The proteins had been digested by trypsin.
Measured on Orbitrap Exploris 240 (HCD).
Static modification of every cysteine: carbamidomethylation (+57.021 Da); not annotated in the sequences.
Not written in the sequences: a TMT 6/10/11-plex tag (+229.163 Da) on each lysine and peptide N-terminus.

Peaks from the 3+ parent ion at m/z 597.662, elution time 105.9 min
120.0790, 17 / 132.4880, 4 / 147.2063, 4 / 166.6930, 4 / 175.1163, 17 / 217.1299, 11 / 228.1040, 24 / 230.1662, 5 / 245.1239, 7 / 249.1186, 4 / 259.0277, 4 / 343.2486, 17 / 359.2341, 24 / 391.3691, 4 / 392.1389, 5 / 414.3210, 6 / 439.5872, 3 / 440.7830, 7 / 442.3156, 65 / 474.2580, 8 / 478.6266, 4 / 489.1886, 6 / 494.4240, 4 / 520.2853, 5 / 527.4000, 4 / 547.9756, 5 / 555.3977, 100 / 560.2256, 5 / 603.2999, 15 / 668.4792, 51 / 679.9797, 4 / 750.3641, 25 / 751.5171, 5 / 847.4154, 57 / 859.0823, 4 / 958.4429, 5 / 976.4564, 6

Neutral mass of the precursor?
Using (m/z − 1.00728) × 3, the mass is 1789.964 Da.

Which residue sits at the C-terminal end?
R, that is, arginine.

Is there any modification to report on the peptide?
Yes. The peptide carries the following: oxidation on M5.

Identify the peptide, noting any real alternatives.
1. LVILM(+15.99)EPFEDALR, probability 99%

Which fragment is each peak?
ion	m/z
y1	175.1163
y3	359.2341
y4	474.2580
y5	603.2999
y6	750.3641
y7	847.4154
y8	976.4564
b1	343.2486
b2	442.3156
b3	555.3977
b4	668.4792
y8-H2O	958.4429
b5-CH4SO	751.5171
a2	414.3210
a3	527.4000
internal PF-CO	217.1299
internal PF	245.1239
internal FED	392.1389
internal PFED	489.1886
internal PFEDA	560.2256
imm F	120.0790
tag ion	230.1662

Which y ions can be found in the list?
y1, y3, y4, y5, y6, y7 and y8.

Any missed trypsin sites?
Missed sites: 0.

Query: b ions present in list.
b1, b2, b3 and b4.